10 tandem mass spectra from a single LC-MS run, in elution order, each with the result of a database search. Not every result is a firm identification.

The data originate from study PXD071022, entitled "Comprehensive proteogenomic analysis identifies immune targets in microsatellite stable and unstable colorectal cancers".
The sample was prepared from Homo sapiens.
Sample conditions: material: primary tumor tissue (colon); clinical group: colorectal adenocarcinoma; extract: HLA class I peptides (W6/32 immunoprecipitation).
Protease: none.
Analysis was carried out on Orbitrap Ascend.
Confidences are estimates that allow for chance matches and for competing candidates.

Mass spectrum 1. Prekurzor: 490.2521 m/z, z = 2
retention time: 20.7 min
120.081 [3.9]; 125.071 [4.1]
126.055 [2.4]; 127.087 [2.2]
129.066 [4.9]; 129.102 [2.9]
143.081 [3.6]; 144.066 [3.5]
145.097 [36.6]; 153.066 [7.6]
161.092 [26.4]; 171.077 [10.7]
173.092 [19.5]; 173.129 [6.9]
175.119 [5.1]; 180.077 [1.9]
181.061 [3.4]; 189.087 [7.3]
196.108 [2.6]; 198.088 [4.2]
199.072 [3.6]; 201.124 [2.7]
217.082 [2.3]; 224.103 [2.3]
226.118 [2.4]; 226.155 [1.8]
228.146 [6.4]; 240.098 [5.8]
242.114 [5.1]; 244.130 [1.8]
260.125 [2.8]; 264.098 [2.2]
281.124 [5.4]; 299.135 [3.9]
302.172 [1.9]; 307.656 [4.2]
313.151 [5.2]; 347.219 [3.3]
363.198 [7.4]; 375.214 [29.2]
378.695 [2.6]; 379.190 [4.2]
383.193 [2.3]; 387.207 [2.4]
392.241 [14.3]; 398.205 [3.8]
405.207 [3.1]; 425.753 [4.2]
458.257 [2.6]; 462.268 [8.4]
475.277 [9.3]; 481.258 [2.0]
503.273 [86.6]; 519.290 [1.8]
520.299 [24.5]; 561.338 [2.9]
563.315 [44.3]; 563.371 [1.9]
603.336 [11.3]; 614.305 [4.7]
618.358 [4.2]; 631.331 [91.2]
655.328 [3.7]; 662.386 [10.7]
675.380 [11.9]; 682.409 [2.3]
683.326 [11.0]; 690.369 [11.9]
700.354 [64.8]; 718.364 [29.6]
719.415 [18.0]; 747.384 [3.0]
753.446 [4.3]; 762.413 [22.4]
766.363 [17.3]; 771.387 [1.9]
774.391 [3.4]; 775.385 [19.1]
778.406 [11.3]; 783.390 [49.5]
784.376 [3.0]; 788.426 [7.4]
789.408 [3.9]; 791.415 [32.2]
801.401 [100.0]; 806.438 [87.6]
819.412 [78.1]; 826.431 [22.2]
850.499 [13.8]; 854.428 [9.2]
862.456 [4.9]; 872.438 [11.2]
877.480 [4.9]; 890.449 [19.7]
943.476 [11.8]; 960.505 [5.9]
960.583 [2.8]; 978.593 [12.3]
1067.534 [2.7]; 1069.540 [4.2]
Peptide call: RAFQQSTAA, very strong, 99%
Protein: Tectonic-3 (TCTN3, Q6NUS6) | Protein's organism: Homo sapiens
Marked peaks:
* 161.09 = y2 +AA
* 228.15 = b2 +RA
* 375.21 = b3 +F
* 503.27 = b4 +Q
* 631.33 = b5 +Q
* 718.36 = b6 +S
* 819.41 = b7 +T
* 890.45 = b8 +A
* 143.08 = y2-H2O
* 244.13 = y3-H2O
* 614.31 = b5-NH3
* 307.66 = b5-NH3^2
* 700.35 = b6-H2O
* 801.40 = b7-H2O
* 872.44 = b8-H2O
* 347.22 = a3
* 475.28 = a4
* 603.34 = a5
* 690.37 = a6
* 791.42 = a7
* 862.46 = a8
* 171.08 = internal ST-H2O
* 189.09 = internal ST
* 120.08 = immonium F
Probably mixed in: TASGVTVTSR (2+, m/z 489.77): b2 173.09, y1 175.12, b3 260.13, y3 363.20, y4 462.27, y5 563.32, y6 662.39, y8 806.44, y9 877.48

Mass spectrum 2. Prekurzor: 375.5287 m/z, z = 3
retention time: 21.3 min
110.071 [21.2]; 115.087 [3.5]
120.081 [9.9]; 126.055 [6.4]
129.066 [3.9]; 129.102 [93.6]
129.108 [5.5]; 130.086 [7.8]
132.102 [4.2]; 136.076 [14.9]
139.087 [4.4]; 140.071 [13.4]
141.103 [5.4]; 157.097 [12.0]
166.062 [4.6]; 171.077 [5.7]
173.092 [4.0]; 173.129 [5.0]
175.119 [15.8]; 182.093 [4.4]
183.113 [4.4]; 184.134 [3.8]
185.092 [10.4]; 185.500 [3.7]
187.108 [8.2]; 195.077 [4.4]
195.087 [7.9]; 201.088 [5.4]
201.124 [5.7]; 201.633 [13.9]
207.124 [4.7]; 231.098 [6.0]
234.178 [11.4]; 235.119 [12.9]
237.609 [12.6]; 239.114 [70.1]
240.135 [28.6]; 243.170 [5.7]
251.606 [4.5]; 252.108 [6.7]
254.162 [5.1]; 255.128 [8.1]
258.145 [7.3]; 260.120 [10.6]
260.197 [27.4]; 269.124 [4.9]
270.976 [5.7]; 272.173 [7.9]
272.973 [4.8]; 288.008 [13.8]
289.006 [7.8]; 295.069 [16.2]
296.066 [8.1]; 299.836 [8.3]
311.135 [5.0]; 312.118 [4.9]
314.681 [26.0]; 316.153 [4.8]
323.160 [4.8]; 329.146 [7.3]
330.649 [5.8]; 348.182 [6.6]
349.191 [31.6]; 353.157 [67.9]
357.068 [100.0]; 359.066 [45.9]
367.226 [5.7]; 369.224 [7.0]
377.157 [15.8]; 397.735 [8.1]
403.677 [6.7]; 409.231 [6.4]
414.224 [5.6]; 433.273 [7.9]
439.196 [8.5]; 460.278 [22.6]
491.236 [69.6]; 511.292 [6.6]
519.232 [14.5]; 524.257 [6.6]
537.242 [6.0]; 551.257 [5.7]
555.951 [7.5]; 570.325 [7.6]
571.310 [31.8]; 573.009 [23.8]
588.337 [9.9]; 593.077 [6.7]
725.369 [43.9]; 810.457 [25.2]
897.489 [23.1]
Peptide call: THNPSQAEKL, very strong, 99%
Protein: Protein transport protein Sec24B (SEC24B, O95487) | Protein's organism: Homo sapiens
Marked peaks:
* 132.10 = y1 +L
* 260.20 = y2 +K
* 460.28 = y4 +AE
* 588.34 = y5 +Q
* 258.15 = y7^3 +PS
* 239.11 = b2 +TH
* 353.16 = b3 +N
* 537.24 = b5 +PS
* 269.12 = b5^2
* 243.17 = y2-NH3
* 570.33 = y5-H2O
* 571.31 = y5-NH3
* 519.23 = b5-H2O
* 260.12 = b5-H2O^2
* 311.14 = internal QAE-H2O
* 329.15 = internal QAE
* 110.07 = immonium H

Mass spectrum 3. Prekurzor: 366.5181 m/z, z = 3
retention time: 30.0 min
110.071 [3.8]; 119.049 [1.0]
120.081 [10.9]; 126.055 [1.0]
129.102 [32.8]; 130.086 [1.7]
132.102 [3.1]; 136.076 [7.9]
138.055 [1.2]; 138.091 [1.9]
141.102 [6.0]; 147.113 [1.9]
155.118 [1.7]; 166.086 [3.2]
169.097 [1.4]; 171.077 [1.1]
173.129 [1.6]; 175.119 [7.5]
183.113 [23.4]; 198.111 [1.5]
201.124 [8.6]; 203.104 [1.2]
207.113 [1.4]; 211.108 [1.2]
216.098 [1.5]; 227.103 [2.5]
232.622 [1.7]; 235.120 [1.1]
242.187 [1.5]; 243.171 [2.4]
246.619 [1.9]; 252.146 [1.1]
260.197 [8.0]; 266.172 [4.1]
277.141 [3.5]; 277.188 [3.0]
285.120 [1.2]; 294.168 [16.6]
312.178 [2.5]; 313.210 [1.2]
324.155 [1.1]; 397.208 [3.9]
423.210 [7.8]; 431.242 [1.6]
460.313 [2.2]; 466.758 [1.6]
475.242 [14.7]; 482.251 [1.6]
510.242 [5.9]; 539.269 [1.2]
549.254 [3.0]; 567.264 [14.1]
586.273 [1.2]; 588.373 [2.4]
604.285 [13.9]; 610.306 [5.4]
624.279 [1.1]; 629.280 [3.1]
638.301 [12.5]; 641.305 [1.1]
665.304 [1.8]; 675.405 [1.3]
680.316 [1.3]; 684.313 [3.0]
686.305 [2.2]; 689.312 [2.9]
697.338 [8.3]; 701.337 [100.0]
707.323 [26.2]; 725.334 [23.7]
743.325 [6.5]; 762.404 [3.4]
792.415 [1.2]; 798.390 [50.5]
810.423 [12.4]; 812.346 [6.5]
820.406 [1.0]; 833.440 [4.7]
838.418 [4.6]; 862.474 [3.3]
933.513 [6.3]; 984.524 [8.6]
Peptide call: EVAPPEYHR, very strong, 99%
Protein: Mortality factor 4-like protein 1 (MORF4L1, Q9UBU8) | Protein's organism: Homo sapiens
Marked peaks:
* 175.12 = y1 +R
* 312.18 = y2 +H
* 475.24 = y3 +Y
* 604.29 = y4 +E
* 701.34 = y5 +P
* 798.39 = y6 +P
* 397.21 = b4
* 586.27 = y4-H2O
* 684.31 = y5-NH3
* 211.11 = b2-H2O
* 201.12 = a2
* 324.16 = internal PPE
* 624.28 = internal PPEYH
* 110.07 = immonium H
* 136.08 = immonium Y
Probably mixed in: RHESGASIKI (3+, m/z 366.54): y1 132.10, y2 260.20, b2 294.17, b3 423.21, y4 460.31, b4 510.24, b5 567.26, y6 588.37, b6 638.30, y7 675.41, b7 725.33, b8 838.42

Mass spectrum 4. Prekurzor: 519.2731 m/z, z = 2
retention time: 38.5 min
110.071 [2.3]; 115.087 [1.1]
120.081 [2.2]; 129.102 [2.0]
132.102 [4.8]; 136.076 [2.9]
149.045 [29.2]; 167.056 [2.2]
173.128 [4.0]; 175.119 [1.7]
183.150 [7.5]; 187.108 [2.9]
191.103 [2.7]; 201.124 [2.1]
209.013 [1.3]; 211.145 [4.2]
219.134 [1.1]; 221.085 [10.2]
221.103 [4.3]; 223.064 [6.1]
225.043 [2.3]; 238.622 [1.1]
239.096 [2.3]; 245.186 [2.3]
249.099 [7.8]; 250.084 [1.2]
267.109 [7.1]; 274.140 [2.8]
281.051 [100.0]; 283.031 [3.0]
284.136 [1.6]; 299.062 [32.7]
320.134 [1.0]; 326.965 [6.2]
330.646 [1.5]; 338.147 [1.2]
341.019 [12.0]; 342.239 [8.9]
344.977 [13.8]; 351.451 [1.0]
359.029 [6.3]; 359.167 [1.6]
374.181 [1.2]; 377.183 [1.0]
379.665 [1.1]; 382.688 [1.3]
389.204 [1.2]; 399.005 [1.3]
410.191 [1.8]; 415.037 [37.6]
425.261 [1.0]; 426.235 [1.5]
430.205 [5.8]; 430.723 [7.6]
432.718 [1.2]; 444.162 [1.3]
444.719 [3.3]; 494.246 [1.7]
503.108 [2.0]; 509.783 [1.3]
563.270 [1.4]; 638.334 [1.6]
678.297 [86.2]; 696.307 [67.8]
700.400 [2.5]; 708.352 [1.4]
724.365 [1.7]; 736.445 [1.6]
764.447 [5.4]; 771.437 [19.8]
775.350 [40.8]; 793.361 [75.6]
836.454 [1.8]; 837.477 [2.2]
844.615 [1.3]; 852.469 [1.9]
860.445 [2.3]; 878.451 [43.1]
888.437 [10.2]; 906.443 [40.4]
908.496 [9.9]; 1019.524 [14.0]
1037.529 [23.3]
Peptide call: EHARSDPLL, very strong, 99%
Protein: Guanine nucleotide-binding protein G(I)/G(S)/G(O) subunit gamma-12 (GNG12, Q9UBI6) | Protein's organism: Homo sapiens
Marked peaks:
* 132.10 = y1 +L
* 245.19 = y2 +L
* 342.24 = y3 +P
* 700.40 = y6 +RSD
* 771.44 = y7 +A
* 908.50 = y8 +H
* 267.11 = b2 +EH
* 338.15 = b3 +A
* 494.25 = b4 +R
* 696.31 = b6 +SD
* 793.36 = b7 +P
* 906.44 = b8 +L
* 249.10 = b2-H2O
* 320.13 = b3-H2O
* 238.62 = b4-H2O^2
* 563.27 = b5-H2O
* 678.30 = b6-H2O
* 775.35 = b7-H2O
* 888.44 = b8-H2O
* 444.72 = b8-H2O^2
* 878.45 = a8
* 183.15 = internal PL-CO
* 211.15 = internal PL
* 359.17 = internal RSD
* 430.21 = internal ARSD
* 110.07 = immonium H

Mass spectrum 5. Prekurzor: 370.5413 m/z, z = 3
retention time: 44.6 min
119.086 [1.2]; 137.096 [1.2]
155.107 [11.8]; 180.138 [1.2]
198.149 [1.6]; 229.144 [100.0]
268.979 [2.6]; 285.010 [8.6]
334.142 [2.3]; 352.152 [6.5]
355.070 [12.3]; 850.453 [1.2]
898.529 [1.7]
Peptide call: EHSRVLQQL, weak, 60%
Marked peaks:
* 850.45 = b7

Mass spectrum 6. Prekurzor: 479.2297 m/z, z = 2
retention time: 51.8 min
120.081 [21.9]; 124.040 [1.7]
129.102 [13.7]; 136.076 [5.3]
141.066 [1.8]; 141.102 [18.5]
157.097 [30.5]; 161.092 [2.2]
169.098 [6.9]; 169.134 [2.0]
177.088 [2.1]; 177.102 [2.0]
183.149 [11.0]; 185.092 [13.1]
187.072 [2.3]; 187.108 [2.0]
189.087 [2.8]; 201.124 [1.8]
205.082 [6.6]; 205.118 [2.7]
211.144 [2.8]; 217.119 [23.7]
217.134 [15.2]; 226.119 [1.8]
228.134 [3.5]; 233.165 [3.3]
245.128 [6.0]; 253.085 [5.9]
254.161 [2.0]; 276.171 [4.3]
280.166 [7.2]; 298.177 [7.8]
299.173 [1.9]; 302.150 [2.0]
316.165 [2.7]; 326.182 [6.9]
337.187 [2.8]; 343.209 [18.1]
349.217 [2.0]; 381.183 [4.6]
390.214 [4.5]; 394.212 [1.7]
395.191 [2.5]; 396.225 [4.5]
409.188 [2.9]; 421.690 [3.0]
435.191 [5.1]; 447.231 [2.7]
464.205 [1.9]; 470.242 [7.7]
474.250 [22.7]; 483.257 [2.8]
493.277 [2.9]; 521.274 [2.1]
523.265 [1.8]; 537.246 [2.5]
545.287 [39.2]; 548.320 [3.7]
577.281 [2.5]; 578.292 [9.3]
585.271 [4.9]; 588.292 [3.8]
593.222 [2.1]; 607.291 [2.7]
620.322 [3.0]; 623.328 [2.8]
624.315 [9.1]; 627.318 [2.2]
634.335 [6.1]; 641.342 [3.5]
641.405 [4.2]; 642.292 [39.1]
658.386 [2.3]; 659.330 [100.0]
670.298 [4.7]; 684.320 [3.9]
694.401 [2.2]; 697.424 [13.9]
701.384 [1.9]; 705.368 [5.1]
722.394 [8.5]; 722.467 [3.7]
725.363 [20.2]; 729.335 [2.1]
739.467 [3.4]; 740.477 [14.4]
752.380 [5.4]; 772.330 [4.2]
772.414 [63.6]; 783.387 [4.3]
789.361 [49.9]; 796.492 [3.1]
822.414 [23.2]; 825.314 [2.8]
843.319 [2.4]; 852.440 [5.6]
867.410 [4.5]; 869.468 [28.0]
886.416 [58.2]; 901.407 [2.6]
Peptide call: APFGGFKM[Oxidation]S, very strong, 99%
Protein: Retinaldehyde dehydrogenase 3 (ALDH1A3, P47895) | Protein's organism: Homo sapiens
Marked peaks:
* 253.09 = y2 +M[Oxidation]S
* 381.18 = y3 +K
* 585.27 = y5 +GF
* 642.29 = y6 +G
* 789.36 = y7 +F
* 395.19 = y7^2
* 886.42 = y8 +P
* 169.10 = b2 +AP
* 316.17 = b3 +F
* 577.28 = b6 +GGF
* 705.37 = b7 +K
* 189.09 = y2-CH4SO
* 521.27 = y5-CH4SO
* 578.29 = y6-CH4SO
* 725.36 = y7-CH4SO
* 772.33 = y7-NH3
* 822.41 = y8-CH4SO
* 435.19 = y8-NH3^2
* 141.10 = a2
* 447.23 = parent-CH4SO^2
* 302.15 = internal PFG
* 390.21 = internal GGFK
* 409.19 = internal FGGF
* 634.34 = internal PFGGFK
* 120.08 = immonium F

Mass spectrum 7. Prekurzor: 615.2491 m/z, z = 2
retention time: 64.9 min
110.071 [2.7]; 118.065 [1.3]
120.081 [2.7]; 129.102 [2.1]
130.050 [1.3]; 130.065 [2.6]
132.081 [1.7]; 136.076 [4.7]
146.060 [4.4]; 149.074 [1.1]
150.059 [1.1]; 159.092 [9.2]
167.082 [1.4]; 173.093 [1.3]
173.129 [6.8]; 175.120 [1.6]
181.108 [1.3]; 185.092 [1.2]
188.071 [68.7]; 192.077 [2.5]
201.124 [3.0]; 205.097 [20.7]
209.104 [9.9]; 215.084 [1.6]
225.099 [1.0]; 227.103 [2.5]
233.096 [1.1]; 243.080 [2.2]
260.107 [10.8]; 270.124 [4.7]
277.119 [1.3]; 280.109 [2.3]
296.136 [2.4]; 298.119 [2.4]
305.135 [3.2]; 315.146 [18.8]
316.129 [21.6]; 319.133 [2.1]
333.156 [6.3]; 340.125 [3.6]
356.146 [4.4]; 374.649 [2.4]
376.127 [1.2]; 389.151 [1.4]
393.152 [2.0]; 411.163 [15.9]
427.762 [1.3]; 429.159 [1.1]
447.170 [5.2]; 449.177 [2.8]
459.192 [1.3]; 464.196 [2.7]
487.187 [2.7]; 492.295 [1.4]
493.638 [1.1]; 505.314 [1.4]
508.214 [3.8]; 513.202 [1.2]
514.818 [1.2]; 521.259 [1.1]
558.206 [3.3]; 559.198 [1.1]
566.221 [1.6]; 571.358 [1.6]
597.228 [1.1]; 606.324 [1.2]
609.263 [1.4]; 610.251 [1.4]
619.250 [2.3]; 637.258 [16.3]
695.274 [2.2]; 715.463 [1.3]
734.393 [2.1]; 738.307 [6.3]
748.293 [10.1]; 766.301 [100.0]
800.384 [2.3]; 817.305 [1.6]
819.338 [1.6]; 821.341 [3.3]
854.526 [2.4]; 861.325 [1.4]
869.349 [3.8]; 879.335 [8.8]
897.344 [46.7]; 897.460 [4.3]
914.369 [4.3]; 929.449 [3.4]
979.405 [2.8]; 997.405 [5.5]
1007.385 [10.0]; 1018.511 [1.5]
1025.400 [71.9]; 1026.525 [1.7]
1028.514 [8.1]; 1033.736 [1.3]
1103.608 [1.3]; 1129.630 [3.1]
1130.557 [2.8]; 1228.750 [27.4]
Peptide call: AHSDPEEMQW, very strong, 99%
Protein: Protein arginine N-methyltransferase 7 (PRMT7, Q9NVM4) | Protein's organism: Homo sapiens
Marked peaks:
* 205.10 = y1 +W
* 333.16 = y2 +Q
* 464.20 = y3 +M
* 819.34 = y6 +PEE
* 209.10 = b2 +AH
* 296.14 = b3 +S
* 411.16 = b4 +D
* 508.21 = b5 +P
* 637.26 = b6 +E
* 319.13 = b6^2
* 766.30 = b7 +E
* 897.34 = b8 +M
* 449.18 = b8^2
* 1025.40 = b9 +Q
* 513.20 = b9^2
* 315.15 = y2-H2O
* 316.13 = y2-NH3
* 447.17 = y3-NH3
* 393.15 = b4-H2O
* 619.25 = b6-H2O
* 748.29 = b7-H2O
* 374.65 = b7-H2O^2
* 879.34 = b8-H2O
* 1007.39 = b9-H2O
* 181.11 = a2
* 609.26 = a6
* 738.31 = a7
* 869.35 = a8
* 997.41 = a9
* 225.10 = internal HS
* 227.10 = internal PE
* 260.11 = internal MQ
* 340.13 = internal HSD
* 356.15 = internal PEE
* 389.15 = internal EMQ
* 429.16 = internal SDPE
* 487.19 = internal PEEM
* 110.07 = immonium H
* 159.09 = immonium W

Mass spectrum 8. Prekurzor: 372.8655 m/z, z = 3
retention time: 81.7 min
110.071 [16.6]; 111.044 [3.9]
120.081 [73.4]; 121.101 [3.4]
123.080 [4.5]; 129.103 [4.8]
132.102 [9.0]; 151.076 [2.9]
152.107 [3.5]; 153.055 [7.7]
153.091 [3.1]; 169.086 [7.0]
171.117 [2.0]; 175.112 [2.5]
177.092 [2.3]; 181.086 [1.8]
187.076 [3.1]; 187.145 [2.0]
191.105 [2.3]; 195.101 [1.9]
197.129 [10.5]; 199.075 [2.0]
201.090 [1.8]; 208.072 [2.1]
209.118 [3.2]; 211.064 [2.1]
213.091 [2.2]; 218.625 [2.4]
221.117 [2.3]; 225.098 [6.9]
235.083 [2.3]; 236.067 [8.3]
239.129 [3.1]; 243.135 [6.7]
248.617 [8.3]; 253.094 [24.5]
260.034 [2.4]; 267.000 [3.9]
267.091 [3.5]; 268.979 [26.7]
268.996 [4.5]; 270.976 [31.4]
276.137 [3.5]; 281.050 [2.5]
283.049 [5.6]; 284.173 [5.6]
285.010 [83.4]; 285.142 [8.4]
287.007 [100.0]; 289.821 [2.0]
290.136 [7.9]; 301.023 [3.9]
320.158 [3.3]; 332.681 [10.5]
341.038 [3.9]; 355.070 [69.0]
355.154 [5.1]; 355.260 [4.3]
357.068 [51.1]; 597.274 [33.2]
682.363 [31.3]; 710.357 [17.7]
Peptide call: DHSRTLFQL, very strong, 98%
Protein: Bromodomain-containing protein 9 (BRD9, Q9H8M2) | Protein's organism: Homo sapiens
Marked peaks:
* 132.10 = y1 +L
* 253.09 = b2 +DH
* 248.62 = b4^2 +SR
* 597.27 = b5 +T
* 710.36 = b6 +L
* 243.14 = y2-NH3
* 235.08 = b2-H2O
* 290.14 = b5-H2O^2
* 225.10 = a2
* 682.36 = a6
* 110.07 = immonium H
* 120.08 = immonium F

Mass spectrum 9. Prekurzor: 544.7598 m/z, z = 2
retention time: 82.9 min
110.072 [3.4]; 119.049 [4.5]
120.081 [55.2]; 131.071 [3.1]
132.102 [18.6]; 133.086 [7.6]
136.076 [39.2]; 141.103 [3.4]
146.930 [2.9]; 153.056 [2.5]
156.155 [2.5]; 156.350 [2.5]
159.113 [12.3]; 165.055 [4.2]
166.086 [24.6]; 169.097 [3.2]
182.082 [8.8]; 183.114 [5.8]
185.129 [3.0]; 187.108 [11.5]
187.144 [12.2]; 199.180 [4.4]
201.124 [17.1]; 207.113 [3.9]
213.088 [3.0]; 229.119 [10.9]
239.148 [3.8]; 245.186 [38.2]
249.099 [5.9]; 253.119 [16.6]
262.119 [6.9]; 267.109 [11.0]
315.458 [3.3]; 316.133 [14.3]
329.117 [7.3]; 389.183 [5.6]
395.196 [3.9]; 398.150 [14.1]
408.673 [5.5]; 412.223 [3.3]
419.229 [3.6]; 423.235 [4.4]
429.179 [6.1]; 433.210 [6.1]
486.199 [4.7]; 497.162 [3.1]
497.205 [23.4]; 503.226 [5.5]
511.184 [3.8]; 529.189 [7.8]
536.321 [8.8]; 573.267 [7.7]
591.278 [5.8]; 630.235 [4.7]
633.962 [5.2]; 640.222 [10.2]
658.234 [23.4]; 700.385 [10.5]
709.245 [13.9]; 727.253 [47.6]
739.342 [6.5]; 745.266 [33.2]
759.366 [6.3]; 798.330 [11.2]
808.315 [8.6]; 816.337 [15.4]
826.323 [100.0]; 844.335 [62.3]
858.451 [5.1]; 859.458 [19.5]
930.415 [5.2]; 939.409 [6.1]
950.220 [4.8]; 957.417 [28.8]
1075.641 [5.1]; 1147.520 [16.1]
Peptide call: EHMMESVLI, very strong, 99%
Protein: Trafficking protein particle complex subunit 12 (TRAPPC12, Q8WVT3) | Protein's organism: Homo sapiens
Marked peaks:
* 132.10 = y1 +I
* 245.19 = y2 +L
* 267.11 = b2 +EH
* 398.15 = b3 +M
* 529.19 = b4 +M
* 658.23 = b5 +E
* 745.27 = b6 +S
* 844.34 = b7 +V
* 957.42 = b8 +L
* 249.10 = b2-H2O
* 511.18 = b4-H2O
* 640.22 = b5-H2O
* 727.25 = b6-H2O
* 826.32 = b7-H2O
* 939.41 = b8-H2O
* 630.24 = a5
* 816.34 = a7
* 159.11 = internal SV-CO
* 169.10 = internal SV-H2O
* 187.11 = internal SV
* 110.07 = immonium H

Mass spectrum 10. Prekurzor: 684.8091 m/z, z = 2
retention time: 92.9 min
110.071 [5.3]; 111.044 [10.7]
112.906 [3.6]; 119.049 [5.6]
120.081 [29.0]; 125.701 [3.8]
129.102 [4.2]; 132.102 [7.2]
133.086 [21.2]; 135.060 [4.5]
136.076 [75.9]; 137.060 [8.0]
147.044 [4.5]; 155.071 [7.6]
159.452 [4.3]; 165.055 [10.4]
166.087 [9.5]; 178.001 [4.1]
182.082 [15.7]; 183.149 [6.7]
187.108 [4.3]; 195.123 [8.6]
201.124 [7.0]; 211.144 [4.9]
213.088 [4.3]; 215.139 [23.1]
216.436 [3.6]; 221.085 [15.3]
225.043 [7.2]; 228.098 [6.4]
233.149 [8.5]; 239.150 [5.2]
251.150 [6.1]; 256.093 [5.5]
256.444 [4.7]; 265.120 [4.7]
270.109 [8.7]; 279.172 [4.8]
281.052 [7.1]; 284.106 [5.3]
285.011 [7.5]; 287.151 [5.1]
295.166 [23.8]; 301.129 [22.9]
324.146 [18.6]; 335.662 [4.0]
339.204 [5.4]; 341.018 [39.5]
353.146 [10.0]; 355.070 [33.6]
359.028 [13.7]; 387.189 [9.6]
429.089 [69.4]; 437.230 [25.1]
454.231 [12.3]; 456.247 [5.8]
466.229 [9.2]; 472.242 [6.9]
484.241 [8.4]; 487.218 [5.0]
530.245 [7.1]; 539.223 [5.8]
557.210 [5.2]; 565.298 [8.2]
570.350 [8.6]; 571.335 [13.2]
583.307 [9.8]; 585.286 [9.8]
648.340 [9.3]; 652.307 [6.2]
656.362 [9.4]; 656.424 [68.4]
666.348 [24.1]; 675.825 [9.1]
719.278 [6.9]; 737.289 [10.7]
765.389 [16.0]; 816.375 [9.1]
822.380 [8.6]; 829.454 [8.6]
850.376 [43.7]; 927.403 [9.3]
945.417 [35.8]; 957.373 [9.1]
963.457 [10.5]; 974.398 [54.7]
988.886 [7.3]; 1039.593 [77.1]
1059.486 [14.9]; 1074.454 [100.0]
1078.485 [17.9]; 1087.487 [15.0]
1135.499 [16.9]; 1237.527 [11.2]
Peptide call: WHIYSEEEYL, very strong, 99%
Protein: WD repeat-containing protein 36 (WDR36, Q8NI36) | Protein's organism: Homo sapiens
Marked peaks:
* 132.10 = y1 +L
* 295.17 = y2 +Y
* 324.15 = b2 +WH
* 437.23 = b3 +I
* 816.38 = b6 +YSE
* 945.42 = b7 +E
* 1074.45 = b8 +E
* 1237.53 = b9 +Y
* 927.40 = b7-H2O
* 110.07 = immonium H
* 136.08 = immonium Y